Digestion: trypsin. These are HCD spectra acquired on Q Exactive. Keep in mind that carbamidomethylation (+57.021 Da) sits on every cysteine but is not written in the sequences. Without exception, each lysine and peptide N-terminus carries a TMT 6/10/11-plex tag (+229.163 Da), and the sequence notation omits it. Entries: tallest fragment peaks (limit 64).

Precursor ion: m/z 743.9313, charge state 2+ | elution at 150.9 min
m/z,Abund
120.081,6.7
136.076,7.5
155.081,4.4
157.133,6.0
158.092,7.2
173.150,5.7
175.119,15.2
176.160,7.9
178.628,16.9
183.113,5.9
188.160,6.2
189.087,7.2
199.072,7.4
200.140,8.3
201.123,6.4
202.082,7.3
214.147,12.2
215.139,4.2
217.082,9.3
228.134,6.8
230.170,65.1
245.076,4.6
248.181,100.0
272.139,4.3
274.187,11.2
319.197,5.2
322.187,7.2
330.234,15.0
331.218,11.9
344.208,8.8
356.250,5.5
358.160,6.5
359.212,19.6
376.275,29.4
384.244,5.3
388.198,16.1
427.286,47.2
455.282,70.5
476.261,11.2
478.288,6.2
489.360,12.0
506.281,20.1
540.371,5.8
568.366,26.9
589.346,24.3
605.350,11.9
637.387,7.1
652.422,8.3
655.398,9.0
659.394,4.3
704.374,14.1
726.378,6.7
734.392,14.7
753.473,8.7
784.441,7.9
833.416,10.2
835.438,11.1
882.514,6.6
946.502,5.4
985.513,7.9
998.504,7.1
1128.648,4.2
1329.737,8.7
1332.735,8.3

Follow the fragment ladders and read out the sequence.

Precursor neutral mass is 1485.848 Da (m/z 743.9313, charge state 2+).

y series from the C-terminal end, starting value H2O + H+ (19.018):
y1 376.275: +357.257 = K(+229.16)
y2 489.360: +113.085 = L/I
y3 652.422: +163.062 = Y
y4 753.473: +101.051 = T
y5 882.514: +129.041 = E
y7 1128.648: +246.134 = tentatively F + V, order unknown
How far from the last y ion to MH+? 358.21 = E with the terminal +229.16

b series, N-terminal end first, starting from the mass of a proton (1.007):
b1 359.212: +358.205 = E with the terminal +229.16
b2 506.281: +147.069 = F
b3 605.350: +99.069 = V
b4 734.392: +129.042 = E
b5 835.438: +101.046 = T
b6 998.504: +163.066 = Y
Last b ion to whole peptide (MH+, less water): 470.34 = tentatively K(+229.16) + L/I, order unknown

The peptide comes out as EFVETYIK, calculated mass 1485.848 Da. Telling L from I takes more than these masses.

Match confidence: firm
Fragment annotation:
- 376.275: y1 +K
- 489.360: y2 +I
- 652.422: y3 +Y
- 753.473: y4 +T
- 882.514: y5 +E
- 1128.648: y7 +FV
- 359.212: b1 +E
- 506.281: b2 +F
- 605.350: b3 +V
- 734.392: b4 +E
- 835.438: b5 +T
- 998.504: b6 +Y
- 331.218: a1
- 478.288: a2
- 120.081: imm F
- 136.076: imm Y
- 230.170: whole tag